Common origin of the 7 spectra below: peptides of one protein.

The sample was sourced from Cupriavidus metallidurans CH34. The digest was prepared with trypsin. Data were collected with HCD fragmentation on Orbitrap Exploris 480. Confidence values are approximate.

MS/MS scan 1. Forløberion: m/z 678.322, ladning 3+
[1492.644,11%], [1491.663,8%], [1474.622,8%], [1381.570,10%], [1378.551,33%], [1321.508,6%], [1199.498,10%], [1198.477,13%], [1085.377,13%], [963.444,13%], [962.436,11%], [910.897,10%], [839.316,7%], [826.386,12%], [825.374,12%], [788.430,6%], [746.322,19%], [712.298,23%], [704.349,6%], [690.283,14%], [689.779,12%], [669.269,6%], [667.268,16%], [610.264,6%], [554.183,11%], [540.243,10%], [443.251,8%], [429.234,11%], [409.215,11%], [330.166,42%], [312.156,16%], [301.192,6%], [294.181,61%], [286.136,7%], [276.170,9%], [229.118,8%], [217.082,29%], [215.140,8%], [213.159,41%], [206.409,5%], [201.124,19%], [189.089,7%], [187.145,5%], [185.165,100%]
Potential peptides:
#1 VLTDILGDEDHLGDMDFK	0.99
What each peak is: {"294.181": "y2", "540.243": "y4", "712.298": "y6", "825.374": "y7", "962.436": "y8", "1378.551": "y12", "689.779": "y12^2", "746.322": "y13^2", "910.897": "y16^2", "213.159": "b2", "429.234": "b4", "276.170": "y2-18", "1474.622": "y13-17", "185.165": "a2", "187.145": "int(LT-28)", "201.124": "int(DI-28)", "215.140": "int(LT)", "217.082": "int(TD)", "229.118": "int(DI)", "312.156": "int(LTD-18)", "330.166": "int(LTD)", "443.251": "int(LTDI)", "690.283": "y12^2 iso1", "963.444": "y8 iso1"}

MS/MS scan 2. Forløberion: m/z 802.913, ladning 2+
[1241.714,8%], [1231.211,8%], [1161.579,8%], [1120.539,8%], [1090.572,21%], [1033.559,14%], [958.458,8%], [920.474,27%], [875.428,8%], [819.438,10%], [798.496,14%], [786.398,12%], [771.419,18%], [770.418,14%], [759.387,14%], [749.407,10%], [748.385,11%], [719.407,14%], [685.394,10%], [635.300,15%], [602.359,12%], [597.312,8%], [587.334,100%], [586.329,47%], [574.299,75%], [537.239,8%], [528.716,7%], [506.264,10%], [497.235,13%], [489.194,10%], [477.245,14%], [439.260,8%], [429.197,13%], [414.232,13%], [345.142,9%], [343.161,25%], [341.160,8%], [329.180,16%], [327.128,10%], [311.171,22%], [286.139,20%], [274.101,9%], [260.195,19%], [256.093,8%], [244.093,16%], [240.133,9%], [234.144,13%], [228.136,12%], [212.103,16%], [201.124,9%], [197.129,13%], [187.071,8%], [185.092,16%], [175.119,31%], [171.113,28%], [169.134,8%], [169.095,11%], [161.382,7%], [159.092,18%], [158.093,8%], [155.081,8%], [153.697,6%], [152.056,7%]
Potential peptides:
#1 VAGTDAGITALQ[Deamidated]MDIK	0.99
What each peak is: {"260.195": "y2", "506.264": "y4", "635.300": "y5", "748.385": "y6", "819.438": "y7", "920.474": "y8", "1033.559": "y9", "1090.572": "y10", "171.113": "b2", "228.136": "b3", "329.180": "b4", "786.398": "b9", "311.171": "b4-18", "497.235": "b6-18", "244.093": "int(DAG)", "256.093": "int(GTD-18)", "274.101": "int(GTD)", "345.142": "int(AGTD)"}

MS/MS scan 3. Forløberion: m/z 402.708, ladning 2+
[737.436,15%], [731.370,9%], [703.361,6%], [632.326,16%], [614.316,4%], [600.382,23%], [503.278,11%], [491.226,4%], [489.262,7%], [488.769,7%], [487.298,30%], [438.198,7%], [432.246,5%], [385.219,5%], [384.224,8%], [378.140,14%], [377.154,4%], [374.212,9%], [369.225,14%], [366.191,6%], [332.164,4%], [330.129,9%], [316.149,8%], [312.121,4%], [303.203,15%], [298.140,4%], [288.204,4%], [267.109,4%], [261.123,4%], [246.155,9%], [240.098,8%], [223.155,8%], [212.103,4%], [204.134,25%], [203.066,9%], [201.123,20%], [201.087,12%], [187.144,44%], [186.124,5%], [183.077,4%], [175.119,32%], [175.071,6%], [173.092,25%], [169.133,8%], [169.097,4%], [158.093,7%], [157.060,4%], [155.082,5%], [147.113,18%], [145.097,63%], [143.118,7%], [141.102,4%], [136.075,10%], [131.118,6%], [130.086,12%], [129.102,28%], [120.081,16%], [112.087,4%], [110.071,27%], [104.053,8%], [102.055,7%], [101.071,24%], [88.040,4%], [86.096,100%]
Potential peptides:
#1 TAEAEVGK	0.99
What each peak is: {"147.113": "y1", "204.134": "y2", "303.203": "y3", "432.246": "y4", "503.278": "y5", "632.326": "y6", "703.361": "y7", "173.092": "b2", "129.102": "y1-18", "130.086": "y1-17", "186.124": "y2-18", "614.316": "y6-18", "155.082": "b2-18", "145.097": "a2", "312.121": "int(EAE-18)", "330.129": "int(EAE)", "102.055": "E immonium"}

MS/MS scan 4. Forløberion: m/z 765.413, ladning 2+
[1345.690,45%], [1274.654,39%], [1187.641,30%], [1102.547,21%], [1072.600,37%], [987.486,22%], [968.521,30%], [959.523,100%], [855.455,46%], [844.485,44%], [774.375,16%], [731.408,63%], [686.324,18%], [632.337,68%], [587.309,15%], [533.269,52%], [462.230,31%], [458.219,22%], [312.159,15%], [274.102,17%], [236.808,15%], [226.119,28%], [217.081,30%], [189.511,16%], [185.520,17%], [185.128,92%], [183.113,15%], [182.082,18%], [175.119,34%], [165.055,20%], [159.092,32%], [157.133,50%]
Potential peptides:
#1 IAASDLDLVVAGTER	0.99
What each peak is: {"175.119": "y1", "462.230": "y4", "533.269": "y5", "632.337": "y6", "731.408": "y7", "844.485": "y8", "959.523": "y9", "1072.600": "y10", "1187.641": "y11", "1274.654": "y12", "1345.690": "y13", "185.128": "b2", "458.219": "b5", "686.324": "b7", "157.133": "a2", "274.102": "int(ASD)"}

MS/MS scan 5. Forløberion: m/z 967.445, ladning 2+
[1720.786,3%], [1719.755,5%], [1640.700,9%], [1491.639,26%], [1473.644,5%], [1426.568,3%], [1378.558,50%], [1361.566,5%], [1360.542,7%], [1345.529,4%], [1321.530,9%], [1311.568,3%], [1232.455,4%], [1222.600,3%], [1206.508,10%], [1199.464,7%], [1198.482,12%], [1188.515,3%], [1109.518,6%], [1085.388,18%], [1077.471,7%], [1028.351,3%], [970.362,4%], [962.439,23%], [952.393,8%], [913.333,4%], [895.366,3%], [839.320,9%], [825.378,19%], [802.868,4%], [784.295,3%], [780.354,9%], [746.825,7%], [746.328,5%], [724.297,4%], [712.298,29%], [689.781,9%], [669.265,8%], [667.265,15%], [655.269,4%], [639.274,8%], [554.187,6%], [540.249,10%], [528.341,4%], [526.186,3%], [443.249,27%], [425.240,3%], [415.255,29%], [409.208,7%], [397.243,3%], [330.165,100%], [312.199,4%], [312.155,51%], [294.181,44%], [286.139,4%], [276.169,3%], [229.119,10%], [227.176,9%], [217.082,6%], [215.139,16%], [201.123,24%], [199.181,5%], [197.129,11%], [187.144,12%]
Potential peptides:
#1 LTDILGDEDHLGDMDFK	0.99
What each peak is: {"294.181": "y2", "409.208": "y3", "540.249": "y4", "655.269": "y5", "712.298": "y6", "825.378": "y7", "962.439": "y8", "1077.471": "y9", "1206.508": "y10", "1321.530": "y11", "1378.558": "y12", "689.781": "y12^2", "1491.639": "y13", "746.328": "y13^2", "802.868": "y14^2", "1719.755": "y15", "215.139": "b2", "330.165": "b3", "443.249": "b4", "1109.518": "b10", "1222.600": "b11", "1640.700": "b15", "276.169": "y2-18", "1360.542": "y12-18", "1473.644": "y13-18", "197.129": "b2-18", "312.155": "b3-18", "425.240": "b4-18", "187.144": "a2", "415.255": "a4", "199.181": "int(IL-28)", "201.123": "int(DI-28)", "217.082": "int(TD)", "227.176": "int(IL)", "229.119": "int(DI)", "286.139": "int(LGD)", "746.825": "y13^2 iso1"}

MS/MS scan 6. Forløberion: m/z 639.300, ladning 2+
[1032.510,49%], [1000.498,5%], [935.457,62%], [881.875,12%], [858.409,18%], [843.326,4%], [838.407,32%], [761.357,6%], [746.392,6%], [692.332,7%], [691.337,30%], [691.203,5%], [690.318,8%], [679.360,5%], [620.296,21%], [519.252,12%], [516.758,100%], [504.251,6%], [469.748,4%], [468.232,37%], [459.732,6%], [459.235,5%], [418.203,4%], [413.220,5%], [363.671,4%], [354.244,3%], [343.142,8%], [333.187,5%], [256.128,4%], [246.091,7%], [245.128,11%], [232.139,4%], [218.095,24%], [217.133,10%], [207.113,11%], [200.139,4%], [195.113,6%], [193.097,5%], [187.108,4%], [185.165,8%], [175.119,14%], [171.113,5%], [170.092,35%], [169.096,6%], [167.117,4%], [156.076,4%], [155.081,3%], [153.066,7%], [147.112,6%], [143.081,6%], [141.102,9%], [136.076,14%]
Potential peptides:
#1 NMPPFATGETGR	0.99
What each peak is: {"175.119": "y1", "232.139": "y2", "333.187": "y3", "519.252": "y5", "620.296": "y6", "691.337": "y7", "838.407": "y8", "935.457": "y9", "468.232": "y9^2", "1032.510": "y10", "516.758": "y10^2", "246.091": "b2", "343.142": "b3", "218.095": "a2", "167.117": "int(PP-28)", "195.113": "int(PP)", "217.133": "int(PF-28)", "245.128": "int(PF)", "413.220": "int(PPFA)"}

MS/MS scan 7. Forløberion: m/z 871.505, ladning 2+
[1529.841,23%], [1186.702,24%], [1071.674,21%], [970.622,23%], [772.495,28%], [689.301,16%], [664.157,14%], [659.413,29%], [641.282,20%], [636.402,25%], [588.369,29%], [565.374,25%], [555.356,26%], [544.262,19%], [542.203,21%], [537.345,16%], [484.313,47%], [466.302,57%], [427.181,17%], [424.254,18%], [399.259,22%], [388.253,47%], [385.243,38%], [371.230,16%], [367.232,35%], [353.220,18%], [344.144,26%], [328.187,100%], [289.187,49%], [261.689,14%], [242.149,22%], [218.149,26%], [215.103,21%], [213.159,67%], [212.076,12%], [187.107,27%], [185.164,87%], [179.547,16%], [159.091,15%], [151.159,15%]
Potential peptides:
#1 IVDVEDTVVLATVVAAK	0.99
What each peak is: {"218.149": "y2", "289.187": "y3", "388.253": "y4", "588.369": "y6", "659.413": "y7", "772.495": "y8", "970.622": "y10", "1071.674": "y11", "1186.702": "y12", "1529.841": "y15", "213.159": "b2", "328.187": "b3", "371.230": "y4-17", "185.164": "a2", "187.107": "int(VD-28)", "215.103": "int(VD)", "242.149": "int(VAA)", "344.144": "int(DVE)", "385.243": "int(VLAT)"}

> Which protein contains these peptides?
Polyribonucleotide nucleotidyltransferase (pnp, Q1LPW7).

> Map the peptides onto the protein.
IVDVEDTVVLATVVAAK (34-50), IAASDLDLVVAGTER (172-186), NMPPFATGETGR (383-394), VLTDILGDEDHLGDMDFK (479-496), LTDILGDEDHLGDMDFK (480-496), VAGTDAGITALQMDIK (497-512), TAEAEVGK (618-625).

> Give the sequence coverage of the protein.
That is 86 of 725 residues, so 12%.